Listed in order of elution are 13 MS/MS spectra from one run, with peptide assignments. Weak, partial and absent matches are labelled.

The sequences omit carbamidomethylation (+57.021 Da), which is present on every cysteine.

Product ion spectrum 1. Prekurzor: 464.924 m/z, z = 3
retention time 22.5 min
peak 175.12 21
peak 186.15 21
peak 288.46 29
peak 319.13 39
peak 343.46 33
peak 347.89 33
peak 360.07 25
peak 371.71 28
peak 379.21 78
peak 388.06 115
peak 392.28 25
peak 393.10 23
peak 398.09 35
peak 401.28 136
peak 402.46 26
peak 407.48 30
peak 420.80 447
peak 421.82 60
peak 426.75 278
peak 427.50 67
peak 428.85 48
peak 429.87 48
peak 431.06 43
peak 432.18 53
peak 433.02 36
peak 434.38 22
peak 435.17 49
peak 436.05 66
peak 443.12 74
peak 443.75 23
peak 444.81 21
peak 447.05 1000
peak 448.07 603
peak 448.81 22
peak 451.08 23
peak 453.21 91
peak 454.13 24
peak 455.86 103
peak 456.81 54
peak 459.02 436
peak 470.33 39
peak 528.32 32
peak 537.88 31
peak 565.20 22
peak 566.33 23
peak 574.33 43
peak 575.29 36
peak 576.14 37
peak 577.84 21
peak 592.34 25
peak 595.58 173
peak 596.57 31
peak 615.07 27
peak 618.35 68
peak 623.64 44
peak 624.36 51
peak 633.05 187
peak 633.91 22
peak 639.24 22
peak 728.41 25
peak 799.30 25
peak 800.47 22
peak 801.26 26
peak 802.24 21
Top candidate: not identified
Observed mass: 1391.750 Da

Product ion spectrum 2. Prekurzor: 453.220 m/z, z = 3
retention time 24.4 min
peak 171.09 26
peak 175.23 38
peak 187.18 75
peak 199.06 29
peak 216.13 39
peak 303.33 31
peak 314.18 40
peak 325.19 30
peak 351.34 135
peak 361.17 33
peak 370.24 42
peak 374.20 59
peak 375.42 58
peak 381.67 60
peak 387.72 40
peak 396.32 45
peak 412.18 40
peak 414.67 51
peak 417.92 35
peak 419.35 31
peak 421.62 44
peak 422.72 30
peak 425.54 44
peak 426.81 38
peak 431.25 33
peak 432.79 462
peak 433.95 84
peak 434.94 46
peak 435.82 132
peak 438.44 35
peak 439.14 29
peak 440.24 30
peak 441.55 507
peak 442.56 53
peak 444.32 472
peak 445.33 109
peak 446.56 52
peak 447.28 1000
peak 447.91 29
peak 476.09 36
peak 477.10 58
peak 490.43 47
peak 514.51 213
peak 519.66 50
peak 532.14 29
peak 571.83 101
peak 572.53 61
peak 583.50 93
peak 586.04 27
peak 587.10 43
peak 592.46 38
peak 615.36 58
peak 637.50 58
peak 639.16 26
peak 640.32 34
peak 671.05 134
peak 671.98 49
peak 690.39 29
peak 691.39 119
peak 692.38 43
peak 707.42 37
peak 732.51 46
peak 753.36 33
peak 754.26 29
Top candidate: QSDYYNFHKR (near certain, 99%)
Modifications: none | Matched intensity: 37% | Observed mass: 1356.638 Da
Ions assigned: [(447.28, "precursor-H2O+++"), (432.79, "y6++"), (514.51, "y7++"), (351.34, "y5++"), (571.83, "y8++"), (583.50, "b9-H2O++"), (216.13, "b2"), (175.23, "y1"), (440.24, "y3")]

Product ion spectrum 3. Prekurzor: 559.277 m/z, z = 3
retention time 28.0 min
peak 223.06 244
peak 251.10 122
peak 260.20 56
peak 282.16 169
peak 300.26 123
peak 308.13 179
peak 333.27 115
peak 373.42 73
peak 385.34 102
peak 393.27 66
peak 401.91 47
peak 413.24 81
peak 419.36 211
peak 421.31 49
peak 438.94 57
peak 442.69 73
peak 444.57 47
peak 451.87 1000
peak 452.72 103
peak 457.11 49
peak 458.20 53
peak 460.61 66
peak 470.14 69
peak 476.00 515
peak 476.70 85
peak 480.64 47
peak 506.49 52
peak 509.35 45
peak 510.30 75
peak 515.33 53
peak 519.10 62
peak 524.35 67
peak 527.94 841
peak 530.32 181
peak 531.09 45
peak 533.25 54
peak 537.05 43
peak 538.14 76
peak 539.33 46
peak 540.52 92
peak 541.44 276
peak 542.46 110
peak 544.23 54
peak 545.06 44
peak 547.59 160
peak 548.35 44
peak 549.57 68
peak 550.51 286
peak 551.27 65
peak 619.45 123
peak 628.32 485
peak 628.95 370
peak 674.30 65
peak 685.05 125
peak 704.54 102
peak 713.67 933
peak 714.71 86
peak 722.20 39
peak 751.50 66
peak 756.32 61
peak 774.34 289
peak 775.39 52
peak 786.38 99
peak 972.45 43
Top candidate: SYGLHTDASHRFER (very likely, 85%)
Modifications: none | Matched intensity: 50% | Observed mass: 1674.809 Da
Ions assigned: [(451.87, "y7++"), (713.67, "y12++"), (476.00, "y12+++"), (628.32, "y10++"), (774.34, "b7"), (223.06, "a2"), (419.36, "y10+++"), (530.32, "a5 or y13+++"), (308.13, "b3"), (685.05, "y11++"), (619.45, "y10-H2O++"), (251.10, "b2"), (704.54, "y12-H2O++"), (751.50, "b13++"), (756.32, "b7-H2O"), (775.39, "b7 isotope"), (421.31, "b4"), (509.35, "y8++")]

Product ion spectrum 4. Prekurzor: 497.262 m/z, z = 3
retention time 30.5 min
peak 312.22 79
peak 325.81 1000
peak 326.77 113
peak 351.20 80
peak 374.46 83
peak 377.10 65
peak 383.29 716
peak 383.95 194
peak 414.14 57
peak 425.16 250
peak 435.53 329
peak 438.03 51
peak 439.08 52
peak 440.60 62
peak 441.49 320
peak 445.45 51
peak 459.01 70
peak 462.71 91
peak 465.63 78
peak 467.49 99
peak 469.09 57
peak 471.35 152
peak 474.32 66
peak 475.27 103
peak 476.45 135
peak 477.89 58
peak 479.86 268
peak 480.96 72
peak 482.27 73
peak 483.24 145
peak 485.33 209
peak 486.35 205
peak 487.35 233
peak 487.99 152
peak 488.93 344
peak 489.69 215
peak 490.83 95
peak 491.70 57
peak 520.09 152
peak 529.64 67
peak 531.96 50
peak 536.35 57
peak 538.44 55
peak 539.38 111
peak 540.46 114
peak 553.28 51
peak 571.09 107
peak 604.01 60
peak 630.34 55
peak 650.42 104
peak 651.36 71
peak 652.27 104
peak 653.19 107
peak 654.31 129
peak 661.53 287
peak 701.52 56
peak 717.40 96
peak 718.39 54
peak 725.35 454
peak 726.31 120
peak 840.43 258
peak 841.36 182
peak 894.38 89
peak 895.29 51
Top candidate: ADGRLPDDPQLHR (very likely, 95%)
Modifications: none | Matched intensity: 40% | Observed mass: 1488.764 Da
Ions assigned: [(325.81, "y5++"), (383.29, "y6++"), (725.35, "b7"), (488.93, "y8++"), (435.53, "y11+++"), (840.43, "b8"), (425.16, "y3"), (726.31, "b7 isotope"), (650.42, "y5"), (652.27, "y11++"), (312.22, "y2"), (553.28, "y4")]

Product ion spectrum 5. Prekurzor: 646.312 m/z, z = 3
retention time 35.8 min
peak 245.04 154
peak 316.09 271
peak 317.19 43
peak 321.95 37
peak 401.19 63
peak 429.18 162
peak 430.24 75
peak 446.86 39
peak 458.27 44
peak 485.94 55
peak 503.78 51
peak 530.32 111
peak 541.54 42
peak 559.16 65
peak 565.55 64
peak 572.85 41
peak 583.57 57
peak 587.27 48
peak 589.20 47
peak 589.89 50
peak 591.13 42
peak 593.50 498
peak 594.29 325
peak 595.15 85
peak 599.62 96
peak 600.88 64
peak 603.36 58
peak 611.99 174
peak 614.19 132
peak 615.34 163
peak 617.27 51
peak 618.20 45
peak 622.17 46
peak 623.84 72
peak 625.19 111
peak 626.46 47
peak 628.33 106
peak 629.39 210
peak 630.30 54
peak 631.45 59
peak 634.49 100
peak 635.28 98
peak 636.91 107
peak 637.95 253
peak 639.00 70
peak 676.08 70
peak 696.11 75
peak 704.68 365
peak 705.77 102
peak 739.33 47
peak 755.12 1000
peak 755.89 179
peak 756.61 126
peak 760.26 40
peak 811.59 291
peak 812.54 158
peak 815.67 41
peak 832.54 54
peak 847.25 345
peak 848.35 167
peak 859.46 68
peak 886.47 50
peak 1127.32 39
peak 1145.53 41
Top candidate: DEAITGQSEM(ox)LKAEENR (near certain, 99%)
Modifications: oxidation on M10 | Matched intensity: 40% | Observed mass: 1935.914 Da
Ions assigned: [(755.12, "y13++"), (704.68, "y12++"), (847.25, "y15++"), (811.59, "y14++"), (316.09, "b3"), (611.99, "y10++"), (429.18, "b4"), (245.04, "b2"), (530.32, "b5"), (676.08, "y11++"), (859.46, "y7"), (587.27, "b6"), (760.26, "b14++")]

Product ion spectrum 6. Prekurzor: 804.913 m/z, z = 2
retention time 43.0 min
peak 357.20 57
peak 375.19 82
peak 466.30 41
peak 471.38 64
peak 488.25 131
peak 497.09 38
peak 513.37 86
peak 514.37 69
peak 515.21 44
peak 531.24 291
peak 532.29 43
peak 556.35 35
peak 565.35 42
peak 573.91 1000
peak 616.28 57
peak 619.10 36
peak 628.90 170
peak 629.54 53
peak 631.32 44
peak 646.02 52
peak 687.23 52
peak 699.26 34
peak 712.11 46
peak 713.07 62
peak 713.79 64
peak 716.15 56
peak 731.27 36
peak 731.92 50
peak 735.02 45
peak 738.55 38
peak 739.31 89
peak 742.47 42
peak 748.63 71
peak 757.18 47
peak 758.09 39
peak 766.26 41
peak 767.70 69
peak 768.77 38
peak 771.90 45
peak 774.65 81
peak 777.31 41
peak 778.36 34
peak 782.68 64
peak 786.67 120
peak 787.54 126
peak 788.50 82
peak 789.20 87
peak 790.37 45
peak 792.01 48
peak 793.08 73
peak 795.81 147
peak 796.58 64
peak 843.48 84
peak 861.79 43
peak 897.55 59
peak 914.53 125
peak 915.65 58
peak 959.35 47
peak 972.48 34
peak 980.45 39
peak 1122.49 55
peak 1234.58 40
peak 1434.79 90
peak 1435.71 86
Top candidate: no peptide assigned
Observed mass: 1607.811 Da

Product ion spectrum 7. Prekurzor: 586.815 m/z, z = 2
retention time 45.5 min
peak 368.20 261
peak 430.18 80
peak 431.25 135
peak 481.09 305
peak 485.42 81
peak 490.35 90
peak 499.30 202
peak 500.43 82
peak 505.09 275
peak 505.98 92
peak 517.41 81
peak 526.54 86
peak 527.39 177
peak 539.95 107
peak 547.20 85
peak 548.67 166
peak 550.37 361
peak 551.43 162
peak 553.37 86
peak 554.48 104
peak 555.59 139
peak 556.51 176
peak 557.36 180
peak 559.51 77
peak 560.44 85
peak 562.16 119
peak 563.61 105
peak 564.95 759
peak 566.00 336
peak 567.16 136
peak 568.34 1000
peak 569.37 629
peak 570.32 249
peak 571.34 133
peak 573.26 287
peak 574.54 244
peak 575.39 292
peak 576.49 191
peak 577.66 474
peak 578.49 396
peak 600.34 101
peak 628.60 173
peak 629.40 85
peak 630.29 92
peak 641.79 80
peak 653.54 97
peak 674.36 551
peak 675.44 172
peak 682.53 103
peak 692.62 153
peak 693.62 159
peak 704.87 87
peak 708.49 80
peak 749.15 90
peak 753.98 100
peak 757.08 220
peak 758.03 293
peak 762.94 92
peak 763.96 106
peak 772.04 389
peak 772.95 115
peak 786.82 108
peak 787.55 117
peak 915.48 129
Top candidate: EQQLSPPAFR (toss-up, 60%)
Observed mass: 1171.615 Da
Ions assigned: [(568.34, "b5-H2O"), (674.36, "y6"), (577.66, "precursor-H2O++"), (368.20, "b3-H2O"), (499.30, "b4"), (675.44, "y6 isotope"), (915.48, "y8"), (787.55, "y7"), (490.35, "y4"), (500.43, "b4 isotope")]

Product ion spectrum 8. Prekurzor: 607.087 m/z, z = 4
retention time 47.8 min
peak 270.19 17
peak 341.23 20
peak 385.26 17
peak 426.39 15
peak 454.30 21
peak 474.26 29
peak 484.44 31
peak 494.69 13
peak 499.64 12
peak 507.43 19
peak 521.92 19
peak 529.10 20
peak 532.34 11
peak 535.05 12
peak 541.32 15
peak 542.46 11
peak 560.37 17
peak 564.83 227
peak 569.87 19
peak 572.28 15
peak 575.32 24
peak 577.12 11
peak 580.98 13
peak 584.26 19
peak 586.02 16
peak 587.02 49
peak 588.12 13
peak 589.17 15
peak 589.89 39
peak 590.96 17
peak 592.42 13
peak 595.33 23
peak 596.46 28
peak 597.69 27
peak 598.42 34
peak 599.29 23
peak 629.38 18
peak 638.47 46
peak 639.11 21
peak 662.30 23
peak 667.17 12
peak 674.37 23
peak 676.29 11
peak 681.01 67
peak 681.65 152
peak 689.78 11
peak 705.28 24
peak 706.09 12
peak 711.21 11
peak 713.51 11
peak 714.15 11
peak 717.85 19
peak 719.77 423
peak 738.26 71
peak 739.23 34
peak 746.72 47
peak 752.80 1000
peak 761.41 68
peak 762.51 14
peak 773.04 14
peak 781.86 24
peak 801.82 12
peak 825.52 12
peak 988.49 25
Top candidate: unknown
Observed mass: 2424.319 Da

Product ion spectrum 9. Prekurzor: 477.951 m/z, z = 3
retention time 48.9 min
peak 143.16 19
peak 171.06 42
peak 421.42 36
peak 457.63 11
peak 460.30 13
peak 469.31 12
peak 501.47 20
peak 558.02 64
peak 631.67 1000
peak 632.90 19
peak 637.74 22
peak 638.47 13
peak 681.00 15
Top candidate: AVYLALGINLAGEK (toss-up, 60%)
Observed mass: 1430.831 Da
Ions assigned: [(501.47, "b5-NH3")]

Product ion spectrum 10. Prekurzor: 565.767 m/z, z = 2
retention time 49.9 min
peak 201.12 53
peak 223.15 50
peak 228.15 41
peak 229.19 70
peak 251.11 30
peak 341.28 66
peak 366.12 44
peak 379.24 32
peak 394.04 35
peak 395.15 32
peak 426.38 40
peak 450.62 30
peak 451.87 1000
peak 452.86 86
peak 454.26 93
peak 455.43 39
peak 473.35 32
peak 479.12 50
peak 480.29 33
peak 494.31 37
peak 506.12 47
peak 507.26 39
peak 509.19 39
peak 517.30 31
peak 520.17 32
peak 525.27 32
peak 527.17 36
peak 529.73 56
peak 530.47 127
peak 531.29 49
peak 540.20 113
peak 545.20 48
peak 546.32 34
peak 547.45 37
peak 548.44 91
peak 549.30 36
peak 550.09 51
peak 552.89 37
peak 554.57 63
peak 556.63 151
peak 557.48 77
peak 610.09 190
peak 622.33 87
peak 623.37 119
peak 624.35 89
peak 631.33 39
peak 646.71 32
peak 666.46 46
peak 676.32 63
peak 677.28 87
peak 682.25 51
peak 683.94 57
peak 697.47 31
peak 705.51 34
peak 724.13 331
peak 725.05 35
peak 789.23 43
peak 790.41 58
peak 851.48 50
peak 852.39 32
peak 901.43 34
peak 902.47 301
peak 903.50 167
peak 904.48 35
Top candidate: GQYTAGFSDGK (toss-up, 40%)
Observed mass: 1129.519 Da
Ions assigned: [(610.09, "y6"), (556.63, "precursor-H2O++")]

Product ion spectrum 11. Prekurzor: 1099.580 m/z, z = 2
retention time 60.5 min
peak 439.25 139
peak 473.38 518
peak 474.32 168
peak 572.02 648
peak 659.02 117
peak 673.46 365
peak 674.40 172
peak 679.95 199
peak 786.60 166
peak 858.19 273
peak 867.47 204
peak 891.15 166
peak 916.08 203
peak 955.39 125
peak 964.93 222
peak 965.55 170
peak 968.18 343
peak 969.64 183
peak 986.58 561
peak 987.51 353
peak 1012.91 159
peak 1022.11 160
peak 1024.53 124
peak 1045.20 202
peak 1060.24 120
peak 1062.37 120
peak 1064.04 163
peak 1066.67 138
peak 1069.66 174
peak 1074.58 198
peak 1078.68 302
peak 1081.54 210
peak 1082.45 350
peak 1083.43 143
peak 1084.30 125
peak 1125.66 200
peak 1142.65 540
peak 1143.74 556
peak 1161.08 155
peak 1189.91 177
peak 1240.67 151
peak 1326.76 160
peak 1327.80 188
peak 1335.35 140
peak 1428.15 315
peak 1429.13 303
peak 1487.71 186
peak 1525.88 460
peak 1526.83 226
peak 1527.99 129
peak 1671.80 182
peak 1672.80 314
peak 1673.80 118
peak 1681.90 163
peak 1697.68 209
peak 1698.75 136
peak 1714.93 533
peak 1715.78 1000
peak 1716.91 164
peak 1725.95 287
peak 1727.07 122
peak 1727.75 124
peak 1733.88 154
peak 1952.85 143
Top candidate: GVNPVPFETDRIAEAELNAR (near certain, 99%)
Modifications: none | Matched intensity: 39% | Observed mass: 2197.145 Da
Ions assigned: [(572.02, "y10++"), (986.58, "y9"), (1142.65, "y10"), (1714.93, "y15-NH3"), (473.38, "y4"), (1525.88, "b14"), (673.46, "y6"), (987.51, "y9 isotope"), (1725.95, "b16"), (1526.83, "b14 isotope"), (916.08, "y16++"), (1125.66, "y10-NH3"), (679.95, "y12++"), (1487.71, "y13"), (969.64, "y9-NH3"), (674.40, "y6 isotope"), (474.32, "y4 isotope"), (1240.67, "y11-NH3"), (1727.07, "b16 isotope")]

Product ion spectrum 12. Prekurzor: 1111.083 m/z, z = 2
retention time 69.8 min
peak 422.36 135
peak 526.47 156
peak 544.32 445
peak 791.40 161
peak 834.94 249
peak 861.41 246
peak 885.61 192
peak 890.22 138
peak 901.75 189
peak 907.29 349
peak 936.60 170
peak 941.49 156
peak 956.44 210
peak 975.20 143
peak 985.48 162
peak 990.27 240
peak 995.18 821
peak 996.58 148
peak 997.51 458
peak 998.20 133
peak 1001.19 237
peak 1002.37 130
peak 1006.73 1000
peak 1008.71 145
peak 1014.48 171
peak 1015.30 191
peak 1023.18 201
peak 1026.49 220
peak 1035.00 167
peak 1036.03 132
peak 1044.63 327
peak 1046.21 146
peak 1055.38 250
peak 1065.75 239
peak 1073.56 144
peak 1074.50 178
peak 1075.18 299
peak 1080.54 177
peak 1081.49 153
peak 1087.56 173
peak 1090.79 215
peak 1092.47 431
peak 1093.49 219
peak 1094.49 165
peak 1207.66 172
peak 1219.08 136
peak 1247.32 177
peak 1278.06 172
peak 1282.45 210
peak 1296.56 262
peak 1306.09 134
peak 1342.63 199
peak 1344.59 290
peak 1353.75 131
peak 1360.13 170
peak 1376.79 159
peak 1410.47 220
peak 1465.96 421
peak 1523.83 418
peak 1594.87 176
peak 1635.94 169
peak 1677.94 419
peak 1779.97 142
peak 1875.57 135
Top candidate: AGISQGLAGLFLEAHPDPDNAK (very likely, 90%)
Modifications: none | Matched intensity: 13% | Observed mass: 2220.151 Da
Ions assigned: [(544.32, "y5"), (1465.96, "b15"), (1677.94, "b17"), (1523.83, "y14"), (1594.87, "y15"), (1353.75, "y12")]

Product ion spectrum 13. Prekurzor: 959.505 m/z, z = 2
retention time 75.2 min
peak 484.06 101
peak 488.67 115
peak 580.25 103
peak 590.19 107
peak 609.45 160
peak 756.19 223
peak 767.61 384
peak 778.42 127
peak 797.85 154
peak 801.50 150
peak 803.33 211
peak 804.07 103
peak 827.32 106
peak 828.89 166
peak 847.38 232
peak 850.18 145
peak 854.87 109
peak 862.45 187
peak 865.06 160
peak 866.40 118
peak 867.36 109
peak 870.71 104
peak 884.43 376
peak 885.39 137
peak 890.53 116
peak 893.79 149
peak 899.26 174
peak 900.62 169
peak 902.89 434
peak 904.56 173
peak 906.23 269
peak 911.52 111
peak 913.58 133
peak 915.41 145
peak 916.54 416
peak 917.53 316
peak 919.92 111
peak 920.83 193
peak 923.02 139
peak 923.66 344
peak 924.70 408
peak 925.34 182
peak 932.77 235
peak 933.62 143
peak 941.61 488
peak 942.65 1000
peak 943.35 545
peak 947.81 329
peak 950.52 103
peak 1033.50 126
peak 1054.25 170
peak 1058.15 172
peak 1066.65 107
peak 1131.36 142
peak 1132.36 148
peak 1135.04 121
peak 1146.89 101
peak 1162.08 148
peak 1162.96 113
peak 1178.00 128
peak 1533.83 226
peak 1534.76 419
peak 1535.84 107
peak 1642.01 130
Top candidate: TVIAPSFADIFFNNSFK (long shot, 30%)
Observed mass: 1916.995 Da
Ions assigned: [(767.61, "y13++"), (884.43, "b9-H2O"), (1533.83, "y13"), (756.19, "y6"), (609.45, "y5"), (885.39, "b9-H2O isotope"), (950.52, "precursor-H2O++")]

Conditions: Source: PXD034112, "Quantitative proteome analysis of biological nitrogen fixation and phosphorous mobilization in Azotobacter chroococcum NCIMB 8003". Label-free quantitative proteomics of the free-living diazotroph Azotobacter chroococcum grown under nitrogen-fixing (diazotrophic) and/or phosphorus-mobilizing conditions. Cells were sampled at matched growth and consumption rates to compare proteome changes between conditions. The dataset was later reanalysed to test how statistical methods affect functional enrichment. Sample details: organism: Azotobacter chroococcum; strain: NCIMB 8003; material: cells. The proteins underwent trypsin digestion. Fragmentation by CID; spectra measured on Orbitrap Fusion. Fragment m/z values are accurate only to about 0.5.